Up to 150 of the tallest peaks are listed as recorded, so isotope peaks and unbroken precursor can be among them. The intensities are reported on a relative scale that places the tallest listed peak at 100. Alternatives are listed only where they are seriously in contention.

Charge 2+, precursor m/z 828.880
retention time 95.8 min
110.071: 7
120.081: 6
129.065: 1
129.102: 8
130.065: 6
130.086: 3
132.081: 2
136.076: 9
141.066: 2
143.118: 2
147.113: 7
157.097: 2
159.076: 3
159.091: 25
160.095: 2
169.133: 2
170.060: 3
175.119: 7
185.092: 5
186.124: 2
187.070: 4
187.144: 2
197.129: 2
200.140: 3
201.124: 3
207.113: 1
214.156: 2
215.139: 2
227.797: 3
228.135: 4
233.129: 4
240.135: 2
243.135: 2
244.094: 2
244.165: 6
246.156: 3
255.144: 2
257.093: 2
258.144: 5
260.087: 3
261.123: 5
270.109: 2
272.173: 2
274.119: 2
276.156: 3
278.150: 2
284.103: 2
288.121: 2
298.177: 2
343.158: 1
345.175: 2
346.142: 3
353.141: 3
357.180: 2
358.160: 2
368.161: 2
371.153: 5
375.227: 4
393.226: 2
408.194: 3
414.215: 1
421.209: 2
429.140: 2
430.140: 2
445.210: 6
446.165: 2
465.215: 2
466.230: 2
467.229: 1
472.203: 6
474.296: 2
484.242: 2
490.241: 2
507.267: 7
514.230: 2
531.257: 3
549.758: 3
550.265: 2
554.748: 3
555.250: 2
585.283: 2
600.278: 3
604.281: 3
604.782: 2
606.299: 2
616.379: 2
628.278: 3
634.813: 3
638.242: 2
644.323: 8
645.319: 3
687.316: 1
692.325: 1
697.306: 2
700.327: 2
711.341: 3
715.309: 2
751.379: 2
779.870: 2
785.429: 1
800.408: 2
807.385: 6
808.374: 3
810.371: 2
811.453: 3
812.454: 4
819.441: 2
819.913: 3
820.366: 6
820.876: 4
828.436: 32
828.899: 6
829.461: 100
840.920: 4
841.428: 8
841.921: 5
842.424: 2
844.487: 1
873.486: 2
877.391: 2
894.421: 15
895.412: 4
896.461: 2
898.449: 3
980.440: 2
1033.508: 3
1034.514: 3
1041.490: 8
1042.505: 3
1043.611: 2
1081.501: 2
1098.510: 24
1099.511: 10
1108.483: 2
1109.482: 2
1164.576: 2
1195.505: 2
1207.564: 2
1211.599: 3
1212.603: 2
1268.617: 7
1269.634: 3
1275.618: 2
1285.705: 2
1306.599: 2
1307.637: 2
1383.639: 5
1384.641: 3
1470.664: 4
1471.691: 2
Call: WSDGLGFSYHNFAR
Reliability: 99%
Mods: none
Formula: C77H101N21O21
Monoisotopic mass: 1655.7481 Da
Neutral mass: 1655.745 Da
Annotated peaks:
175.119 → y1
246.156 → y2
393.226 → y3
507.267 → y4
644.323 → y5
807.385 → y6
894.421 → y7
1041.490 → y8
1098.510 → y9
549.758 → y9(2+)
1211.599 → y10
606.299 → y10(2+)
1268.617 → y11
634.813 → y11(2+)
1383.639 → y12
692.325 → y12(2+)
1470.664 → y13
274.119 → b2
446.165 → b4
490.241 → y4-NH3
877.391 → y7-NH3
697.306 → b12-H2O(2+)
820.366 → prec-NH3(2+)
228.135 → internal GLG
260.087 → internal SDG
110.071 → Imm-H
120.081 → Imm-F
136.076 → Imm-Y
159.091 → Imm-W
160.095 → Imm-W 13C
550.265 → y9(2+) 13C
1099.511 → y9 13C
1212.603 → y10 13C
1384.641 → y12 13C

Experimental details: Derived from Mus musculus. The proteins were cleaved with trypsin. The instrument was Orbitrap Exploris 480, and the fragmentation method was HCD.